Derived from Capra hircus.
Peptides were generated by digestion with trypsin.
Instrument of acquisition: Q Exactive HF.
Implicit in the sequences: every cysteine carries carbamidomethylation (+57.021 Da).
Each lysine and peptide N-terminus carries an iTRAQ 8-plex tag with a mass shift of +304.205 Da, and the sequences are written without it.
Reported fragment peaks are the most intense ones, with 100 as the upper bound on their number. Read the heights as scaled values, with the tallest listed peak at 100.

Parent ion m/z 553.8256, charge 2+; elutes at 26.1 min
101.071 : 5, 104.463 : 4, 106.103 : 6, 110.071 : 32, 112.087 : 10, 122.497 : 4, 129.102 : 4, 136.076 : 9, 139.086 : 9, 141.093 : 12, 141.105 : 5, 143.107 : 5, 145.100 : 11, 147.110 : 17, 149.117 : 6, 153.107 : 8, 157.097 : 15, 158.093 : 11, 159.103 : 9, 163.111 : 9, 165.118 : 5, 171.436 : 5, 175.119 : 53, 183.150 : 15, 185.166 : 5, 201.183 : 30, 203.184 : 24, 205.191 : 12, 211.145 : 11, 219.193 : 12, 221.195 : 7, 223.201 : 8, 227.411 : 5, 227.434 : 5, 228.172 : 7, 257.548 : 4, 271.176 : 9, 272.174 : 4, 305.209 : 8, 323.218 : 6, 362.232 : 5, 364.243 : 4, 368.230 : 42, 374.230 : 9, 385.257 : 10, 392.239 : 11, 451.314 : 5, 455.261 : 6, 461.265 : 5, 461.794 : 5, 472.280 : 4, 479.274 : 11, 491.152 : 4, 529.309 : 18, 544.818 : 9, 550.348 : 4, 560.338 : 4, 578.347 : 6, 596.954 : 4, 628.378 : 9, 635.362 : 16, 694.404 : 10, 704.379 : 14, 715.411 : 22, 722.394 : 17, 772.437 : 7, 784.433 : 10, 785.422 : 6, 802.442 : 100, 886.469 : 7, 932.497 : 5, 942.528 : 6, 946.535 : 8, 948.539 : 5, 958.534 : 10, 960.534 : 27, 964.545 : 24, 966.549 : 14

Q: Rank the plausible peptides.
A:
  SSVGSPLR - confident

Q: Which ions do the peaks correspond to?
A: Imm-R-NH3 112.087 | y1-NH3 158.093 | y1 175.119 | y2-NH3 271.176 | a1 364.243 | y3-NH3 368.230 | y3 385.257 | b1 392.239 | y4-NH3 455.261 | b2-H2O 461.265 | y4 472.280 | b2 479.274 | y5 529.309 | p-H2O^2 544.818 | a3 550.348 | b3-H2O 560.338 | b3 578.347 | y6 628.378 | b4 635.362 | a5 694.404 | b5-H2O 704.379 | y7 715.411 | b5 722.394

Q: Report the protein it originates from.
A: Leucine-rich repeat-containing protein 14 (LRRC14, A0A452EAV6), residues 187 to 194.

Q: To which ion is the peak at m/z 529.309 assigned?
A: The peak at m/z 529.309 is y5: the last 5 residues (GSPLR), charge 1+.